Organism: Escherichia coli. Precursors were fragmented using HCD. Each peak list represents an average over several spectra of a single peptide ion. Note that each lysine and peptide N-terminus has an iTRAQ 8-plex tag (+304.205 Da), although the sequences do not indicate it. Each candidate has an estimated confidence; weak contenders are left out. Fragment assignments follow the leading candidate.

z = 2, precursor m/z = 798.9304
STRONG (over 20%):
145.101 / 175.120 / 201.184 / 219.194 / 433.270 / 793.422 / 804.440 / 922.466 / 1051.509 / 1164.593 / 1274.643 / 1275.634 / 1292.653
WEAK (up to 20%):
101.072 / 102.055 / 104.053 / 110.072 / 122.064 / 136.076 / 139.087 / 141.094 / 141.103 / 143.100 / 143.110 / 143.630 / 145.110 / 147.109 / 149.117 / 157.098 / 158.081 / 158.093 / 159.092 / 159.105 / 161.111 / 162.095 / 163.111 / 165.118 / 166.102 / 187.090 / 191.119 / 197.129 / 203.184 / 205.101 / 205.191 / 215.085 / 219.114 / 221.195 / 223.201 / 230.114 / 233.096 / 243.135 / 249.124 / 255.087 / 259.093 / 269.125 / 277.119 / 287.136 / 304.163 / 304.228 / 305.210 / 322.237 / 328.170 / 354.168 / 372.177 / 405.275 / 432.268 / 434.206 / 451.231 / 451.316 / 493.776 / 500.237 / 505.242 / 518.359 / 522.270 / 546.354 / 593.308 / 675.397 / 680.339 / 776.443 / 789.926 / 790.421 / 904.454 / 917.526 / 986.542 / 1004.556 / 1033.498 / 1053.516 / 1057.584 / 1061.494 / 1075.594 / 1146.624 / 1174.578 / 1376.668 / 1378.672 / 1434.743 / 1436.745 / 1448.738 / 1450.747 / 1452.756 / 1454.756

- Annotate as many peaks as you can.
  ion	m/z
y1 +R	175.120
y2 +E	304.163
y3 +F	451.231
y4 +A	522.270
y5 +A	593.308
y6 +S	680.339
y7 +I	793.422
y8 +E	922.466
y9 +E	1051.509
y10 +I	1164.593
b1 +Q	433.270
b2 +I	546.354
b3 +E	675.397
b4 +E	804.440
b5 +I	917.526
b6 +S	1004.556
b7 +A	1075.594
b8 +A	1146.624
y1-NH3	158.093
y2-NH3	287.136
y3-NH3	434.206
y4-NH3	505.242
y8-H2O	904.454
y9-H2O	1033.498
b6-H2O	986.542
b7-H2O	1057.584
a1	405.275
a2	518.359
a4	776.443
precursor-H2O++	789.926
precursor-NH3++	790.421
internal AF-CO	191.119
internal AF	219.114
internal SAA	230.114
internal IE	243.135
internal FE-CO	249.124
internal EE	259.093
internal FE	277.119
internal IEE-H2O	354.168
internal IEE	372.177
imm. Q	101.072
imm. E	102.055
intact tag	305.210

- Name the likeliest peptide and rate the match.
  QIEEISAAFER (confidence 0.99)

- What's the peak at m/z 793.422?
  The ion y7 accounts for m/z 793.422: the last 7 residues (ISAAFER), charge 1+.

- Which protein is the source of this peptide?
  Fructose-bisphosphate aldolase class 1 (fbaB, P0A991), residues 178 to 188.